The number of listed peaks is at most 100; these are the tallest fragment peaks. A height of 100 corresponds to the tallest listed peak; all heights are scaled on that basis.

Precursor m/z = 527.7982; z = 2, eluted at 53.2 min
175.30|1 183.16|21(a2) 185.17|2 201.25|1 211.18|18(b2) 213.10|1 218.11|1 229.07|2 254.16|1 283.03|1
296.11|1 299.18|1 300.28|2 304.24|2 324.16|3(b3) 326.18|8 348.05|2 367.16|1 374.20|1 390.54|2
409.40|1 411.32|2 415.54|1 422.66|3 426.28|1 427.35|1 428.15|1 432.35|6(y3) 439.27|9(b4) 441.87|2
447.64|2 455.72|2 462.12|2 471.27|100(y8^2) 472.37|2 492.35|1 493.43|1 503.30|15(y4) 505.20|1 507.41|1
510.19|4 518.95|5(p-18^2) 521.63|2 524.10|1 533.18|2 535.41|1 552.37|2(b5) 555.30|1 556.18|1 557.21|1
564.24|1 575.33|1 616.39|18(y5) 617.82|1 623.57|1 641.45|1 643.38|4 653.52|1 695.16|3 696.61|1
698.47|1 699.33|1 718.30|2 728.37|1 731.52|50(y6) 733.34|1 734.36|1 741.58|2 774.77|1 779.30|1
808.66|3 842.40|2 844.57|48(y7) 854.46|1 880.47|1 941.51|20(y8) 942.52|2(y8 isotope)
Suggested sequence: LPLDLAQER
Est. probability: 99%
Modified residues: none
Monoisotopic mass: 1053.5819 Da
Share of listed intensity explained: 75%
Bond coverage: 6 of 8

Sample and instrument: The sample derives from Mus musculus. Recorded for this sample: material: oncogene-expressing (E1A, HRas G12V) mouse embryonic fibroblasts; genotype: Rnf144b knockdown (shRNA); medium: DMEM with 10% FBS. Enzymatic digestion was performed using trypsin. Precursors were fragmented using HCD; instrument: Orbitrap Eclipse. Fragments were measured at unit resolution, so match them within 0.5 m/z.